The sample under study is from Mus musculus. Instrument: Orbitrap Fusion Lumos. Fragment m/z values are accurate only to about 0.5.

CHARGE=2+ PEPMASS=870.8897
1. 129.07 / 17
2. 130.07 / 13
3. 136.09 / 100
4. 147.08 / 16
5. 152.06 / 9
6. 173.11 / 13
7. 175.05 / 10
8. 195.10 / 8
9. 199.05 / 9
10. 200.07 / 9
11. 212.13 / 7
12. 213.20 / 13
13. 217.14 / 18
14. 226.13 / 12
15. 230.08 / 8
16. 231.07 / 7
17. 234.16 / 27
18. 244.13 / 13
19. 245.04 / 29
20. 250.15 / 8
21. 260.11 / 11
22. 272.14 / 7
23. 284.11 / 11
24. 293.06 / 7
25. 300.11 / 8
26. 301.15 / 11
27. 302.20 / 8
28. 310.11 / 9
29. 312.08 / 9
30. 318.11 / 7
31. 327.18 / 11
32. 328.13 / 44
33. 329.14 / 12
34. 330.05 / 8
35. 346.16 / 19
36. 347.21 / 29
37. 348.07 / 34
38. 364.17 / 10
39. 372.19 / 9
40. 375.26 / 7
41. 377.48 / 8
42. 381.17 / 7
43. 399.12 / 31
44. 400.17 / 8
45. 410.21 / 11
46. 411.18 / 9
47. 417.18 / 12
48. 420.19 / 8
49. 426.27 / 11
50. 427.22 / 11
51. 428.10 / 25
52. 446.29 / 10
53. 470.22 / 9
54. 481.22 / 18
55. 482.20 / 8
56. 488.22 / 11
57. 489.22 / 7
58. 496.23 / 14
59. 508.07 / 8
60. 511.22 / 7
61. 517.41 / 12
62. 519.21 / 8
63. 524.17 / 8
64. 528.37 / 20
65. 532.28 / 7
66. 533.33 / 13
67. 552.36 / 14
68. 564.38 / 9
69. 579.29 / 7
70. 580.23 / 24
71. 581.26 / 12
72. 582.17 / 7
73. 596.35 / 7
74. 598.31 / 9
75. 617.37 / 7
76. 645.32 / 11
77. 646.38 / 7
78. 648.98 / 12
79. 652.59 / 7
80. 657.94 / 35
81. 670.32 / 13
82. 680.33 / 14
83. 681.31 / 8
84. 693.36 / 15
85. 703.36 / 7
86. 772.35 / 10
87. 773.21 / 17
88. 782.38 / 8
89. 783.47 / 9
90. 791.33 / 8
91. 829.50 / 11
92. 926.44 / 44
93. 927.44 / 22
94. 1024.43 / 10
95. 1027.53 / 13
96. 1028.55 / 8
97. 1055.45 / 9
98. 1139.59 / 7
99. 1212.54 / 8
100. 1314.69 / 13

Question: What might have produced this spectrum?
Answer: DETAAQTPGS[Phospho]GEAVLSK (98%)

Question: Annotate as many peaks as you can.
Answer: y(1)-H2O (129.07), y(1) (147.08), a(2) or y(2)-NH3 (217.14), y(2) (234.16), b(2) (245.04), a(3) (318.11), b(3)-H2O (328.13), b(3) (346.16), y(3) (347.21), b(4)-H2O (399.12), b(4)-H2O M+1 (400.17), b(4) (417.18), y(4) (446.29), b(5)-H2O (470.22), b(5) (488.22), y(5) (517.41), b(6)-H2O (598.31), y(6) (646.38), y(7) (703.36), y(8)-H3PO4 (772.35), y(9)-H3PO4 (829.50), y(10)-H3PO4 (926.44), y(9) (927.44), y(10) (1024.43), y(11)-H3PO4 (1027.53), y(11)-H3PO4 M+1 (1028.55)

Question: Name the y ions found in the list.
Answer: y1, y2, y3, y4, y5, y6, y7, y9 and y10.

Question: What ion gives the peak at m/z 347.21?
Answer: At m/z 347.21 the ion is y(3), which denotes the last 3 residues (LSK), charge 1+.

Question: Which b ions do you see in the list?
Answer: b2, b3, b4 and b5.